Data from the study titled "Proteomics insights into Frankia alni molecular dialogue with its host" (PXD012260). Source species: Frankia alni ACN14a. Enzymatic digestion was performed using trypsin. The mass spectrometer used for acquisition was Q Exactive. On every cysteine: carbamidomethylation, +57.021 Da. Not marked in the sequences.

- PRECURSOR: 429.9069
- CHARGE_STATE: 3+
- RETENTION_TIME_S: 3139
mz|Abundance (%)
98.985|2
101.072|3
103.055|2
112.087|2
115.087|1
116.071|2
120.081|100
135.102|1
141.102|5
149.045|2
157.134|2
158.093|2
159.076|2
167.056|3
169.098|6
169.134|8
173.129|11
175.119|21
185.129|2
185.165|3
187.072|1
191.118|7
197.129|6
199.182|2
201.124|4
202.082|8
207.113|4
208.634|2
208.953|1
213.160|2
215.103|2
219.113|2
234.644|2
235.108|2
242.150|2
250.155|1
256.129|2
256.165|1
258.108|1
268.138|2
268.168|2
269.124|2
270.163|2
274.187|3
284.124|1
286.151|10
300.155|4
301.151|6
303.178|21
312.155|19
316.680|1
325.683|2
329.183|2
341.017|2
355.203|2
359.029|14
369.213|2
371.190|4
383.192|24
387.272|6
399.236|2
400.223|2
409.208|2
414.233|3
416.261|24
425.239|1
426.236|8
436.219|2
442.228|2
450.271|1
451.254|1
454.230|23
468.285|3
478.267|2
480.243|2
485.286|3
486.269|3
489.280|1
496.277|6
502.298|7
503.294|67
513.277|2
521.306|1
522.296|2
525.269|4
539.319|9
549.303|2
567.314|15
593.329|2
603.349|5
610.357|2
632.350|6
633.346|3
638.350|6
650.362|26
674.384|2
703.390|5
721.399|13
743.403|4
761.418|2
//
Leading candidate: APVDAIAFSLQR, probability 99%
Share of listed intensity explained: 80%
Bond coverage: 10 of 11
Measured neutral mass: 1286.699 Da
Order not fixed by the main ion series: A1-P2
Matched peaks: 120.081: immonium F; 503.294: y4; 650.362: y5; 383.192: b4; 416.261: y3; 454.230: b5; 303.178: y2; 175.119: y1; 312.155: int PVD; 567.314: b6; 721.399: y6; 173.129: int SL-CO; 286.151: y2-NH3; 539.319: a6; 169.134: int PV-CO; 426.236: a5; 191.118: int AF-CO; 496.277: int PVDAI; 197.129: int PV; 169.098: b2; 632.350: y5-H2O; 638.350: b7; 141.102: a2; 703.390: y6-H2O; 201.124: int SL; 207.113: int FS-CO; 300.155: int DAI; 371.190: int DAIA; 486.269: y4-NH3; 101.072: immonium Q; 485.286: y4-H2O; 436.219: b5-H2O; 549.303: b6-H2O; 235.108: int FS; 325.683: y5++; 158.093: y1-NH3; 268.168: b3; 219.113: int AF; 208.634: y3++; 610.357: a7; 157.134: int AI-CO; 399.236: y3-NH3; 329.183: int SLQ; 112.087: immonium R-NH3; 242.150: int LQ; 185.129: int AI; 159.076: int DA-CO; 215.103: int VD; 256.165: int AIA; 316.680: y5-H2O++; 250.155: b3-H2O; 187.072: int DA